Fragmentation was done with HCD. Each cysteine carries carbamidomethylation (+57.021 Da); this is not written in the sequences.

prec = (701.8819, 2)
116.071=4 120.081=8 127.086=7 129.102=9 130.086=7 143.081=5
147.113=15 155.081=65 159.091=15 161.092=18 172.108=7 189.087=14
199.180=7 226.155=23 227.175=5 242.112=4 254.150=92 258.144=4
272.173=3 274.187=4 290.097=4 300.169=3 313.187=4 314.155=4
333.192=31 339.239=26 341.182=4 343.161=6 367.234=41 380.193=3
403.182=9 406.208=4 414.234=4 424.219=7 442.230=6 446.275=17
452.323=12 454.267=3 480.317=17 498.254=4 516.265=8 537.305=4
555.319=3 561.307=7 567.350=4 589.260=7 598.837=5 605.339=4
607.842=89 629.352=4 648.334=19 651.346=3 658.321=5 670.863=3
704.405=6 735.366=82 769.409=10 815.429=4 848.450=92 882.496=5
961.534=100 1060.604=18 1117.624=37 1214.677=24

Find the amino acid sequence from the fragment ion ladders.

The precursor has m/z 701.8819 and charge 2+, which gives a neutral mass of 1401.749 Da.

y series | from C-terminus | start H2O + H+ (19.018):
y1 147.113: +128.095 = K
y2 333.192: +186.079 = W
y3 446.275: +113.083 = L/I
y4 561.307: +115.032 = D
y5 648.334: +87.027 = S
y6 735.366: +87.032 = S
y7 848.450: +113.084 = L/I
y8 961.534: +113.084 = L/I
y9 1060.604: +99.070 = V
y10 1117.624: +57.020 = G
y11 1214.677: +97.053 = P
Gap from the last y ion to MH+: 188.08 = a gap that fits G + M, or S + T (order open)

From a start of one proton (1.007), the b ions read from the N-terminal end:
b2 189.087: +188.080 = a gap that fits G + M, or S + T (order open)
b4 343.161: +154.074 = a gap that fits G + P (order open)
b5 442.230: +99.069 = V

From these steps alone: <188.080>PGVLLSSDLWK. Read L as L or I.

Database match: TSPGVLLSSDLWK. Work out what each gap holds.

188.080 Da is TS, whose residues add up to 188.080.
The whole peptide comes to 1401.750 Da, against 1401.749 measured.

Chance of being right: 99%
What each peak is: 147.113 = y1; 333.192 = y2; 446.275 = y3; 561.307 = y4; 648.334 = y5; 735.366 = y6; 848.450 = y7; 961.534 = y8; 1060.604 = y9; 1117.624 = y10; 1214.677 = y11; 607.842 = y11^2; 189.087 = b2; 343.161 = b4; 442.230 = b5; 129.102 = y1-H2O; 130.086 = y1-NH3; 598.837 = y11-H2O^2; 424.219 = b5-H2O; 537.305 = b6-H2O; 161.092 = a2; 258.144 = a3; 414.234 = a5; 127.086 = int. PG-CO; 155.081 = int. PG; 199.180 = int. LL-CO; 227.175 = int. LL; 242.112 = int. SPG; 254.150 = int. PGV; 272.173 = int. LW-CO; 290.097 = int. SSD; 300.169 = int. LW; 341.182 = int. SPGV; 367.234 = int. PGVL; 403.182 = int. LSSD; 480.317 = int. PGVLL; 567.350 = int. PGVLLS; 159.091 = imm(W)